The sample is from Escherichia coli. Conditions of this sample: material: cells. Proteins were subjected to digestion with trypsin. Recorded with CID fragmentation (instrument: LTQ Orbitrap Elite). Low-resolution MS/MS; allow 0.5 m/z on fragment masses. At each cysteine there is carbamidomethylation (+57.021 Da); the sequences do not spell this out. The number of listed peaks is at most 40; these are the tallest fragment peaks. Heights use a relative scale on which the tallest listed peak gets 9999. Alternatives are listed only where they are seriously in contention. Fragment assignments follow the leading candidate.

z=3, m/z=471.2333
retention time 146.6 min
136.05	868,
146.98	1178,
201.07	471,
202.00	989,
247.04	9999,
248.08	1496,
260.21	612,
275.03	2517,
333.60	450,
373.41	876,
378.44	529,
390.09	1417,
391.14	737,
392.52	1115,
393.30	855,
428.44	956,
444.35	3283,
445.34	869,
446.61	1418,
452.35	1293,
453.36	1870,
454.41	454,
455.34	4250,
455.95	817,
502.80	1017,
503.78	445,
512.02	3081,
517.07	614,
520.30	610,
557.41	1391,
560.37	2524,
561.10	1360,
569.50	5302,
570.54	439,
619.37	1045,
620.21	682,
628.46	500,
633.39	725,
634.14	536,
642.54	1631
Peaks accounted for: 136.05: Y immonium, 146.98: y1, 247.04: a2, 260.21: y2, 275.03: b2, 333.60: y5^2+, 390.09: y6^2+, 455.34: b7^2+, 560.37: y9-18^2+, 569.50: y9^2+
Top candidate: [Acetyl]-MTETQIYENIK (0.99)
Modifications: acetylation on the N-terminus | Molecular formula: C61H98N14O22S | Calculated monoisotopic mass: 1410.6701 Da | Error: +5.7 ppm | Intensity explained: 48% | Bond coverage: 6 of 10 | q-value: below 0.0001 | Protein: Transcription factor (Z3269, A0A9Q7EC52) | Location: 1-11 | Species: Escherichia coli